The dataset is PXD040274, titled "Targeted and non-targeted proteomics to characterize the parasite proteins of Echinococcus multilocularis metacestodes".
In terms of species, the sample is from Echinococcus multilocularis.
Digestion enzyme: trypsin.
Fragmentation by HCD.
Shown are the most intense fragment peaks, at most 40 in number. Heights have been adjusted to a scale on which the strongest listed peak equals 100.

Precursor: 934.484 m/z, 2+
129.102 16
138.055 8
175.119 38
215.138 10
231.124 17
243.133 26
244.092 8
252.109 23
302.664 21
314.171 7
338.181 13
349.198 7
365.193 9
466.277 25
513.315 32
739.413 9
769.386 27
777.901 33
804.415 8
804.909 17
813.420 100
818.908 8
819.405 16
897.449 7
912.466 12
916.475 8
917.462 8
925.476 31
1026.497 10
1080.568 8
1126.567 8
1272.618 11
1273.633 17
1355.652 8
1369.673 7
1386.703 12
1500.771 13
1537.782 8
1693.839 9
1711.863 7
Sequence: LEAPAGTMFGHSRPIQR (90%)
Molecular formula: C81H130N26O23S
Share of listed intensity explained: 59%
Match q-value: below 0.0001
Fragment assignments: 175.119 = y1 | 513.315 = y4 | 1386.703 = y12 | 777.901 = y14(2+) | 813.420 = y15(2+) | 243.133 = b2 | 314.171 = b3 | 1355.652 = b13 | 1693.839 = b16 | 739.413 = y6-NH3 | 1080.568 = y9-NH3 | 1369.673 = y12-NH3 | 1537.782 = y14-NH3 | 769.386 = y14-NH3(2+) | 804.415 = y15-H2O(2+) | 804.909 = y15-NH3(2+) | 215.138 = a2 | 925.476 = precursor-H2O(2+)